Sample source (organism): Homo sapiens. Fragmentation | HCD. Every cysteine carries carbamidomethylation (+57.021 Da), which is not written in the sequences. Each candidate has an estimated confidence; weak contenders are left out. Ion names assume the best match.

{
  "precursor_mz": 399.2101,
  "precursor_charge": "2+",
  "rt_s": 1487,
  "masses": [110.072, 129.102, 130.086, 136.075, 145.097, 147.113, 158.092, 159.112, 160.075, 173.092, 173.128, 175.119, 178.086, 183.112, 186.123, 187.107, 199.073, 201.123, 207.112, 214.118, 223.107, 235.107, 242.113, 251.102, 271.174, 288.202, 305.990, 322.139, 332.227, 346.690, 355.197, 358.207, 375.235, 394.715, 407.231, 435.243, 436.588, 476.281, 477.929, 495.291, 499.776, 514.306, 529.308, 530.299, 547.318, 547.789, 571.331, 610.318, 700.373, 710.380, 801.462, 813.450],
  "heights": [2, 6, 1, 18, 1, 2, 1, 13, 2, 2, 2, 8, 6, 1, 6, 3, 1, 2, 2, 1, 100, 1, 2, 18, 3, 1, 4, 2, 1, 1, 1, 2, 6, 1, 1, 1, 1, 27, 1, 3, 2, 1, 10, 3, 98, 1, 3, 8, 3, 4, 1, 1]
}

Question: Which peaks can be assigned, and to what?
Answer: 175.119 -> y1 +R | 288.202 -> y2 +I | 375.235 -> y3 +S | 476.281 -> y4 +T | 547.318 -> y5 +A | 710.380 -> y6 +Y | 251.102 -> b2 +SY | 322.139 -> b3 +A | 158.092 -> y1-NH3 | 271.174 -> y2-NH3 | 358.207 -> y3-NH3 | 529.308 -> y5-H2O | 346.690 -> y6-H2O++ | 223.107 -> a2 | 145.097 -> int. AT-CO | 173.092 -> int. AT | 173.128 -> int. SI-CO | 183.112 -> int. SI-H2O | 201.123 -> int. SI | 207.112 -> int. YA-CO | 235.107 -> int. YA | 136.075 -> Y immonium

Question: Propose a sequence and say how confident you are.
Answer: SYATSIR
Assignment confidence: 99%

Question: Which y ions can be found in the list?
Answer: y1, y2, y3, y4, y5 and y6.

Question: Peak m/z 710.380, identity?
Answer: The annotation at m/z 710.380 is y6, which stands for the last 6 residues (YATSIR), charge 1+.

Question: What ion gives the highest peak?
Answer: mz=223.107; ion=a2; description=the first 2 residues (SY), charge 1+, minus CO